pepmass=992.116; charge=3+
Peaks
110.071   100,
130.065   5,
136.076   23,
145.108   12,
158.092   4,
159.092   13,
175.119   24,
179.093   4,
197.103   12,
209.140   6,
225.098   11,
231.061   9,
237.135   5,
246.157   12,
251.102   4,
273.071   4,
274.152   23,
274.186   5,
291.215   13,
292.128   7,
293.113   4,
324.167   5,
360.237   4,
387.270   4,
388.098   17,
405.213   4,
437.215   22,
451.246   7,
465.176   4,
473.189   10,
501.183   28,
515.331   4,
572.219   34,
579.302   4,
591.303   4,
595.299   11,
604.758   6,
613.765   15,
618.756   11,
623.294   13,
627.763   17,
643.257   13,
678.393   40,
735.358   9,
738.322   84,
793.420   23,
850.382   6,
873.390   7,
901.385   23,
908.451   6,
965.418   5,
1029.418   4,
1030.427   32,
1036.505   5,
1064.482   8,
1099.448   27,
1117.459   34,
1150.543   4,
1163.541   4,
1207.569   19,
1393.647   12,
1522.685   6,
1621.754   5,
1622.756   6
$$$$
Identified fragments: 110.071 -> imm. H | 136.076 -> imm. Y | 145.108 -> tag ion | 158.092 -> y1-NH3 | 159.092 -> imm. W | 175.119 -> y1 | 197.103 -> internal SH-CO | 209.140 -> internal HV-CO | 225.098 -> internal SH | 231.061 -> internal DD | 237.135 -> internal HV | 246.157 -> a1 | 274.152 -> b1 | 274.186 -> y2 | 292.128 -> internal YQ | 293.113 -> internal YE | 324.167 -> internal SHV | 387.270 -> y3 | 405.213 -> internal YQL | 437.215 -> b2 | 465.176 -> internal YWD | 515.331 -> y4 | 595.299 -> a3 | 618.756 -> b8-H2O 2+ | 623.294 -> b3 | 627.763 -> b8 2+ | 678.393 -> y5 | 738.322 -> b4 | 793.420 -> y6 | 873.390 -> a5 | 901.385 -> b5 | 908.451 -> y7 | 1030.427 -> b6 | 1036.505 -> y8 | 1099.448 -> b7-H2O | 1117.459 -> b7 | 1150.543 -> y9 | 1207.569 -> y10 | 1393.647 -> y11 | 1522.685 -> y12 | 1621.754 -> y13 | 1622.756 -> y13 13C
Proposed sequence: [+144.1021]-EYWDYESHVVEWGNQDDYQLVR
Match confidence: 99%
Mods: an iTRAQ 4-plex tag on the N-terminus
Formula: C132[13C]3H184N33[15N]O43
Bond coverage: 21 of 21
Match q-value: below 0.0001
Protein match: Casein kinase II subunit alpha (Csnk2a1, Q60737)
Precursor neutral mass: 2973.326 Da
Order not shown by the fragments: none

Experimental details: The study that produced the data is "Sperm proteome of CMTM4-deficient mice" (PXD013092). Sample origin: Mus musculus. Conditions of this sample: material: sperm; itraq mix: Cmtm4 knockout and wild type. Peptides were generated by digestion with trypsin. Acquisition was done on Q Exactive.